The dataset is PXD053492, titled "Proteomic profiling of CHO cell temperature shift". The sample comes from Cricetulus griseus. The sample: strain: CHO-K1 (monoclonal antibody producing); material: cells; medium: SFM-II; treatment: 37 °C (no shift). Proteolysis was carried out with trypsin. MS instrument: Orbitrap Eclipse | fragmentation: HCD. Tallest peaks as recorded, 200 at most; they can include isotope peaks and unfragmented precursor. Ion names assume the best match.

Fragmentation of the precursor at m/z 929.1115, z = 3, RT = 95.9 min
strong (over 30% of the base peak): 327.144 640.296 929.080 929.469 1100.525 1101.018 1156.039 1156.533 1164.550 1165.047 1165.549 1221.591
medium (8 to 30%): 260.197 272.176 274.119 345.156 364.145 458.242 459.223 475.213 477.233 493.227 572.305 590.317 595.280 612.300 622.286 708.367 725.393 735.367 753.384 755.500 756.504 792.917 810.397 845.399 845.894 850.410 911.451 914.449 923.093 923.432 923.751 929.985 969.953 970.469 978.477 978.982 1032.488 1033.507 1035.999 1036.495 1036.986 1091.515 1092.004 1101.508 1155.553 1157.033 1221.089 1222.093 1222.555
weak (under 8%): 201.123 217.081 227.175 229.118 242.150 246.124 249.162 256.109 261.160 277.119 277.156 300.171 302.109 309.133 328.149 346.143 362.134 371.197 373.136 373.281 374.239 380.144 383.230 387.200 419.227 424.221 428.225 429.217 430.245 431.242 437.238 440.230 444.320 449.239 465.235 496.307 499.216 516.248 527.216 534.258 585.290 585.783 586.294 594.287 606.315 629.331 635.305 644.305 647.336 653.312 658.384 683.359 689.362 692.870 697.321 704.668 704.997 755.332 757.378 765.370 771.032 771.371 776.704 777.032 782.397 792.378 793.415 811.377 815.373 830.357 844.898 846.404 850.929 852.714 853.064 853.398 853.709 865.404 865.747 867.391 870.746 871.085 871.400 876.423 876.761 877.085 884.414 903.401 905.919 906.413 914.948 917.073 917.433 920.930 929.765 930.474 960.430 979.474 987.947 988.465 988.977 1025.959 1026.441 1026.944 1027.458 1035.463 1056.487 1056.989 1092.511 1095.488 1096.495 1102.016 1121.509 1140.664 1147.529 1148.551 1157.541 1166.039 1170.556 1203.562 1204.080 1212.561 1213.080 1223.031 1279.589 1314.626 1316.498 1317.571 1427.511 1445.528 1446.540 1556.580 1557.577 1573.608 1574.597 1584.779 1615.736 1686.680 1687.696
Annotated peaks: 260.20 = y2, 373.28 = y3, 444.32 = y4, 755.50 = y7, 1140.66 = y10, 692.87 = y12^2+, 792.92 = y14^2+, 914.45 = y16^2+, 978.48 = y17^2+, 1036.00 = y18^2+, 1100.53 = y19^2+, 1164.55 = y20^2+, 1221.09 = y21^2+, 876.42 = y22^3+, 345.16 = b3, 458.24 = b4, 586.29 = b5, 830.36 = b7, 1091.52 = y19-H2O^2+, 1092.00 = y19-NH3^2+, 1155.55 = y20-H2O^2+, 1156.04 = y20-NH3^2+, 1212.56 = y21-NH3^2+, 327.14 = b3-H2O, 440.23 = b4-H2O, 697.32 = b6-H2O, 430.25 = a4, 923.09 = p-H2O^3+, 227.18 = internal-IL, 242.15 = internal-LQ, 246.12 = internal-SW-CO, 256.11 = internal-SW-H2O, 272.18 = internal-WL-CO, 274.12 = internal-SW, 300.17 = internal-WL, 373.14 = internal-QED, 383.23 = internal-PTLA, 387.20 = internal-SWL, 428.23 = internal-WLQ, 328.15 = b3-H2O iso1, 756.50 = y7 iso1, 793.42 = y14^2+ iso1, 876.76 = y22^3+ iso1, 914.95 = y16^2+ iso1, 923.43 = p-H2O^3+ iso1, 978.98 = y17^2+ iso1, 1036.50 = y18^2+ iso1, 1092.51 = y19-NH3^2+ iso1, 1101.02 = y19^2+ iso1, 1156.53 = y20-NH3^2+ iso1, 1157.03 = y20-NH3^2+ iso2, 1157.54 = y20-NH3^2+ iso3, 1165.05 = y20^2+ iso1, 1165.55 = y20^2+ iso2, 1221.59 = y21^2+ iso1, 1222.09 = y21^2+ iso2
Best match: ASWLQEDQQDAEEDRNDPTLAILK
Estimated confidence: 99%
Alternative assignments: nothing close
PTMs: none | Molecular formula: C118H185N33O45 | Monoisotopic mass: 2784.3202 Da | Mass error: -2.7 ppm | Share of listed intensity explained: 47% | From protein: Mixed lineage kinase domain-like (Mlkl, G3I373) | Protein's organism: Cricetulus griseus | Precursor neutral mass: 2784.313 Da | Residues the ladder does not order: A1-S2, Q9-D10, A11-E12, E13-D14, R15-D17, P18-L20, L23-K24